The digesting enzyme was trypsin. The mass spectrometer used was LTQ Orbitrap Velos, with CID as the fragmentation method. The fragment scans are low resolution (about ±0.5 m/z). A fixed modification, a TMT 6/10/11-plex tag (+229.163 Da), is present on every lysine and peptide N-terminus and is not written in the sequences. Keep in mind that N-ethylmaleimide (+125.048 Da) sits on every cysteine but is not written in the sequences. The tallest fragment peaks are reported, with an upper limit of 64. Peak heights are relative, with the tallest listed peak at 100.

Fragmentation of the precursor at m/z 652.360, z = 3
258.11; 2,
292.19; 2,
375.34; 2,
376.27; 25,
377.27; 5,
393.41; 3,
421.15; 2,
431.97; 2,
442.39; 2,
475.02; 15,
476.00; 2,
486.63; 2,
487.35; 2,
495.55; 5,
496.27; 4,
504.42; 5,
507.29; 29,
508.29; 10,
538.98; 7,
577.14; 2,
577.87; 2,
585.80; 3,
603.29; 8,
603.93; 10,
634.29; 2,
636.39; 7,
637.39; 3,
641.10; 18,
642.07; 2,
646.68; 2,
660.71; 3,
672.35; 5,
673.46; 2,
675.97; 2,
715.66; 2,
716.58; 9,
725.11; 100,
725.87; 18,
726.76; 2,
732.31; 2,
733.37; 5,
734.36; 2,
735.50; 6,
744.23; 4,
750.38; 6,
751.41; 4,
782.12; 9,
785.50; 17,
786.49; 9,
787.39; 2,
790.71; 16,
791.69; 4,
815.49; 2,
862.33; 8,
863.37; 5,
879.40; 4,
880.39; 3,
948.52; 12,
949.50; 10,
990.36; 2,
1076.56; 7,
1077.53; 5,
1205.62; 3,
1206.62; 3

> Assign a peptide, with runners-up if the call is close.
VITELYQENEMK (99%)

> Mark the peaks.
y1 = 376.27, y2 = 507.29, y3 = 636.39, y4 = 750.38, y5 = 879.40, y6^2 = 504.42, y7^2 = 585.80, b4 = 672.35, b5 = 785.50, b6 = 948.52, b6^2 = 475.02, b7 = 1076.56, b7^2 = 538.98, b8 = 1205.62, b8^2 = 603.29, b10^2 = 725.11, b11^2 = 790.71, y4-H2O = 732.31, y4-NH3 = 733.37, y5-NH3 = 862.33, y1 iso1 = 377.27, y2 iso1 = 508.29, y3 iso1 = 637.39, b4 iso1 = 673.46, y4-NH3 iso1 = 734.36, b5 iso1 = 786.49, y5-NH3 iso1 = 863.37, b7 iso1 = 1077.53, b8 iso1 = 1206.62

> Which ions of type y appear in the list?
y1, y2, y3, y4, y5, y6 and y7.

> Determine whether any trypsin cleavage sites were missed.
There are none.

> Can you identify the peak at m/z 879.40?
Peak m/z 879.40 -> y5: the last 5 residues (ENEMK), charge 1+.

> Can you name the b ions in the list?
b4, b5, b6, b7, b8, b10 and b11.